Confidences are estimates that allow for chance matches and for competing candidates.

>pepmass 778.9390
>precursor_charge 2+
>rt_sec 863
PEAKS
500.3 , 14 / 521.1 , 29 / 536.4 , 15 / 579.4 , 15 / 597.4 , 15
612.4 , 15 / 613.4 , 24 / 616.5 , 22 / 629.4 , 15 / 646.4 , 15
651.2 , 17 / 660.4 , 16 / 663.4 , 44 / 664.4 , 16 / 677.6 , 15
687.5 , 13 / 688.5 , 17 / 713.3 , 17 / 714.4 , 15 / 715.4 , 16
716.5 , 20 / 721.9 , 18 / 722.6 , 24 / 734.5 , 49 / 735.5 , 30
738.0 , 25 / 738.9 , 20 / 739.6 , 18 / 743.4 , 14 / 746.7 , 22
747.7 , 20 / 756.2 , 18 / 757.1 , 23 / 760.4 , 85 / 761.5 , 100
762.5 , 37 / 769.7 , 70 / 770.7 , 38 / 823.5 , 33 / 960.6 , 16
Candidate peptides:
1. VKQKIHPTSVISGY (confidence 0.90)
Modified residues: none; Chemical formula: C71H117N19O20; Residues whose order the peaks leave open: V1-I5, P7-Y14
Fragment assignments:
b(5)-H2O 579.4
b(5) 597.4
b(6)-H2O 716.5
b(6) 734.5
b(6) iso1 735.5
precursor-H2O^2+ 769.7
y(8) 823.5
y(9) 960.6

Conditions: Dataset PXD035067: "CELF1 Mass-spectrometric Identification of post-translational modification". Material from Homo sapiens was analysed. Sample conditions: strain: MCF-10A; material: cells, GFP-CELF1 immunoprecipitate gel band; genotype: overexpression of GFP-tagged wild-type CELF1; extract: chymotrypsin digest. The peptides result from digestion with chymotrypsin. Instrument = Orbitrap Fusion Lumos; fragmentation = CID. Expect fragment mass errors of up to 0.5 m/z.